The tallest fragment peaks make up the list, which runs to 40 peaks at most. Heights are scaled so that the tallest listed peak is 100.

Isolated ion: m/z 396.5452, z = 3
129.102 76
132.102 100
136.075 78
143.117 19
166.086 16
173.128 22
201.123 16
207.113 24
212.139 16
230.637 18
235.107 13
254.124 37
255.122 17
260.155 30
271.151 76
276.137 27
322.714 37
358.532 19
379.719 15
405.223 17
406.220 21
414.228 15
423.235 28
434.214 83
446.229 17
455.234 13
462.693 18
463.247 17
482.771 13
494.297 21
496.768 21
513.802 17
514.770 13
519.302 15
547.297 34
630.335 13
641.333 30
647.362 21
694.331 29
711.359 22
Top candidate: NRYIM(+15.99)KSFL, secure
Modifications: oxidation on M5 | Formula: C54H86N14O14S | Theoretical neutral mass: 1186.6169 Da | Stretches of unproven order: K6-S7
Assignments: y1 132.102; y4 494.297; y5 641.333; y8^3 358.532; b2 271.151; b3 434.214; b4 547.297; b5 694.331; b7^2 455.234; b2-NH3 254.124; b5-CH4SO 630.335; b7-H2O^2 446.229; a3 406.220; a4 519.302; int. SF-CO 207.113; int. SF 235.107; int. M(+15.99)K 276.137; immonium Y 136.075

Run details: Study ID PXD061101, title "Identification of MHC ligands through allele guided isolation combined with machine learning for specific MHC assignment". Source organism: Homo sapiens. The sample: strain: LP-1; material: cell line MHC class I immunopeptides; extract: sequential acetonitrile elution (mix). The peptides under study were measured in the absence of a protease digestion step. Recorded with HCD fragmentation (instrument: Q Exactive).